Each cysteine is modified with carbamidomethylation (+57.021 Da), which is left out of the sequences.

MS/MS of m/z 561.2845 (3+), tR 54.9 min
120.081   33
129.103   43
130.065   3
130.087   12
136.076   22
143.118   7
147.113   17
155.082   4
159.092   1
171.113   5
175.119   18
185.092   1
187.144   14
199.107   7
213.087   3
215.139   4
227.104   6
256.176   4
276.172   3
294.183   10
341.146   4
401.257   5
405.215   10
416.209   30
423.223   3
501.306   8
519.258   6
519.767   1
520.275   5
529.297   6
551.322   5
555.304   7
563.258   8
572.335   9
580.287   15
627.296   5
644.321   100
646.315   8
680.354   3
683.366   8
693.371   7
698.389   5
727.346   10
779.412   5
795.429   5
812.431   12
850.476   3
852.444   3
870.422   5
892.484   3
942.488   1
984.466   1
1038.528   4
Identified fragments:
- y1 +K, 147.113
- y2 +F, 294.183
- y3 +E, 423.223
- y4 +K, 551.322
- y5 +F, 698.389
- y6 +N, 812.431
- y8 +PE, 1038.528
- y8^2+, 519.767
- b2 +RV, 256.176
- b3 +C, 416.209
- b4 +L, 529.297
- b5 +D, 644.321
- b7 +PE, 870.422
- b8 +N, 984.466
- y1-H2O, 129.103
- y1-NH3, 130.087
- y2-H2O, 276.172
- y3-H2O, 405.215
- b5-NH3, 627.296
- int. DP-CO, 185.092
- int. PE-CO, 199.107
- int. DP, 213.087
- int. PE, 227.104
- int. PEN, 341.146
- int. ENFK, 519.258
- immonium F, 120.081
Potential peptides: {"RVCLDPENFKEFK": "99%"}
Theoretical neutral mass: 1680.8294 Da | Error: +1.4 ppm | Cleavages seen: 10 of 12 | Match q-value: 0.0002 | Neutral mass: 1680.832 Da | Order taken from the database: R1-V2, P6-E7

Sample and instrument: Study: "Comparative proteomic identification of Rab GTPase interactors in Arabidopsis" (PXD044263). Source species: Arabidopsis thaliana. The sample: strain: Col-0; material: roots; treatment: naphthyl acetic acid; dose: 5 µM; time: 3 days after treatment (17 days growth); medium: 0.3x Murashige and Skoog, 1% sucrose, liquid; extract: anti-GFP co-immunoprecipitation of crosslinked microsomes. Peptides were produced with trypsin as the protease. Instrument: Q Exactive.